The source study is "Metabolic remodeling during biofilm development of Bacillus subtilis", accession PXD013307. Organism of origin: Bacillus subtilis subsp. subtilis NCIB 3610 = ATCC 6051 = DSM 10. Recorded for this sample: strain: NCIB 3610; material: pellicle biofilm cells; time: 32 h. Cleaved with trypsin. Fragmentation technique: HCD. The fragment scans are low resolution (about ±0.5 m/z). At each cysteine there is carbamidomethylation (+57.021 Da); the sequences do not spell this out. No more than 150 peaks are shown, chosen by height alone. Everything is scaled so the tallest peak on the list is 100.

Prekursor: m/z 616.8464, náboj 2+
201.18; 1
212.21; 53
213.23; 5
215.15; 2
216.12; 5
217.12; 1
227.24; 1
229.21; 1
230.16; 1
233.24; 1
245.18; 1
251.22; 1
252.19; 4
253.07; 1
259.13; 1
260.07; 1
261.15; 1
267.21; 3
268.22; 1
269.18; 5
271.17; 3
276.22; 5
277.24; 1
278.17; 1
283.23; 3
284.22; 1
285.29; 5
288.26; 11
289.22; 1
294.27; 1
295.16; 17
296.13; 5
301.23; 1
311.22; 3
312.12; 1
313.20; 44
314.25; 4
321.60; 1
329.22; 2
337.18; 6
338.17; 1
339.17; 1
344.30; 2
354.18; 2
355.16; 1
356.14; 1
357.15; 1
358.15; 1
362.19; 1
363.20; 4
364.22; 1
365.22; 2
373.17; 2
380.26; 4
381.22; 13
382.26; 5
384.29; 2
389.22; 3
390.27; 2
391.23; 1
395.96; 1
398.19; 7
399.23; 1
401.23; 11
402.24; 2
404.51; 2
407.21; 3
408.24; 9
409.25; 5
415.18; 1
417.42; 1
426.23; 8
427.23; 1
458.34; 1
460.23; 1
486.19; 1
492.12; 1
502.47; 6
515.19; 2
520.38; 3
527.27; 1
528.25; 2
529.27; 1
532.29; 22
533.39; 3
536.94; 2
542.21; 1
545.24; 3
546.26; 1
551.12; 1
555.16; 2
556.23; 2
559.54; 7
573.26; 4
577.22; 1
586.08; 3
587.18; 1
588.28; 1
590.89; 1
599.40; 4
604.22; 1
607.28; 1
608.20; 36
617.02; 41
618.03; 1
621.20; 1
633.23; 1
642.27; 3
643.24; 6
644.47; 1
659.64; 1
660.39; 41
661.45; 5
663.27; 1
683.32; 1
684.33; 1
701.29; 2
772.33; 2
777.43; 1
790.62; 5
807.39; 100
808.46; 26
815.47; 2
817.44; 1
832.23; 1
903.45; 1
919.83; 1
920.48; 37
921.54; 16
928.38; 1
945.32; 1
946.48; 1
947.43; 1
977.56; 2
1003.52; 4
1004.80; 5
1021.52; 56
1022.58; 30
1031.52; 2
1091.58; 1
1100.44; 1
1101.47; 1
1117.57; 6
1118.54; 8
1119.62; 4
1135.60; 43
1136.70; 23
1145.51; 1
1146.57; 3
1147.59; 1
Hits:
1. PNTLFQMLLR, 0.99
Modified residues: none | Molecular formula: C56H93N15O14S | Theoretical neutral mass: 1231.6747 Da | Mass error: +2.9 ppm | Backbone bonds with an ion: 8 of 9 | Protein's organism: Bacillus subtilis | Residues whose order the peaks leave open: L9-R10
Labelled peaks: 212.21 -> b2; 271.17 -> y2-NH3; 288.26 -> y2; 295.16 -> b3-H2O; 313.20 -> b3; 398.19 -> a4; 401.23 -> y3; 402.24 -> y3 iso1; 408.24 -> b4-H2O; 426.23 -> b4; 427.23 -> b4 iso1; 532.29 -> y4; 533.39 -> y4 iso1; 545.24 -> a5; 556.23 -> b5-NH3; 573.26 -> b5; 608.20 -> precursor-H2O²⁺; 643.24 -> y5-NH3; 660.39 -> y5; 661.45 -> y5 iso1; 807.39 -> y6; 808.46 -> y6 iso1; 920.48 -> y7; 921.54 -> y7 iso1; 1003.52 -> y8-H2O; 1021.52 -> y8; 1022.58 -> y8 iso1; 1117.57 -> y9-H2O; 1118.54 -> y9-NH3; 1119.62 -> y9-NH3 iso1; 1135.60 -> y9; 1136.70 -> y9 iso1